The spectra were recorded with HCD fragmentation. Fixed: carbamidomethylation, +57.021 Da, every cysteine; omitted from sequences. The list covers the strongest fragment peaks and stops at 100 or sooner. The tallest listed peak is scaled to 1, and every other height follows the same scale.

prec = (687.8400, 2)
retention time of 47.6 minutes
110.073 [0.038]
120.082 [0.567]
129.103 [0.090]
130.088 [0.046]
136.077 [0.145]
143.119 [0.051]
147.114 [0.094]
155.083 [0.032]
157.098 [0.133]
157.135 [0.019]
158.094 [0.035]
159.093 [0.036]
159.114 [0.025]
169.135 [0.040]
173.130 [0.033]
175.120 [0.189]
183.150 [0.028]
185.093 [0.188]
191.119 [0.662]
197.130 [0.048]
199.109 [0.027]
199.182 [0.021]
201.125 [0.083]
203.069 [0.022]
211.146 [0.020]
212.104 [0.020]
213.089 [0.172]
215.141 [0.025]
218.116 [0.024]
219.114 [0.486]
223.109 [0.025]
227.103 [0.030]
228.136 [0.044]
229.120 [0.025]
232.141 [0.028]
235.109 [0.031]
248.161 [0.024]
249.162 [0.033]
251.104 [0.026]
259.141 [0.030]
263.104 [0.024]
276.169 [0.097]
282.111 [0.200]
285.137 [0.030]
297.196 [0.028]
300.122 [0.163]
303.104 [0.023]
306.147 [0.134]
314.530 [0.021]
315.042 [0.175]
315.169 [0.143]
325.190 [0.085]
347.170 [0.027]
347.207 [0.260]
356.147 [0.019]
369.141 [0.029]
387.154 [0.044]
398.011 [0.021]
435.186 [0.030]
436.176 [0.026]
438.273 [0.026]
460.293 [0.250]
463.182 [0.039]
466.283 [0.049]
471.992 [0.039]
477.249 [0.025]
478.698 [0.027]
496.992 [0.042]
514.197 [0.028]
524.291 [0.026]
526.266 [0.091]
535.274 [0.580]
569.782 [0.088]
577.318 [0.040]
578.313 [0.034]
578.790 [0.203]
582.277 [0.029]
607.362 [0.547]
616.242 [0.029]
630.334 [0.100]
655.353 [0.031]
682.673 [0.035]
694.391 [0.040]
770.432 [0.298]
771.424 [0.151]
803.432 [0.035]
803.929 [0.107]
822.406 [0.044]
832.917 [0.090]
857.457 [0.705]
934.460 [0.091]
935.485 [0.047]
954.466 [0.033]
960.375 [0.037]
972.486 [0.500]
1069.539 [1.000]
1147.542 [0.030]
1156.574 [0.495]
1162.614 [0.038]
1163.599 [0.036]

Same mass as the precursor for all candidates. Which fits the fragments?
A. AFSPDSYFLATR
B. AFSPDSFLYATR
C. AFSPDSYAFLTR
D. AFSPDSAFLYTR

AFSPDSYFLATR, candidate A. Series b and y, matched ions: 14 for A, 12 for B, 12 for C and 11 for D.

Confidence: fairly confident, 90%
Peak assignments: 175.120 = y1, 276.169 = y2, 347.207 = y3, 460.293 = y4, 607.362 = y5, 770.432 = y6, 857.457 = y7, 972.486 = y8, 1069.539 = y9, 535.274 = y9++, 1156.574 = y10, 578.790 = y10++, 219.114 = b2, 306.147 = b3, 158.094 = y1-NH3, 259.141 = y2-NH3, 526.266 = y9-H2O++, 569.782 = y10-H2O++, 191.119 = a2, 157.098 = int. SP-CO, 185.093 = int. SP, 203.069 = int. DS, 213.089 = int. PD, 223.109 = int. SY-CO, 235.109 = int. FS, 251.104 = int. SY, 282.111 = int. SPD-H2O, 300.122 = int. SPD, 387.154 = int. SPDS, 120.082 = imm(F), 136.077 = imm(Y)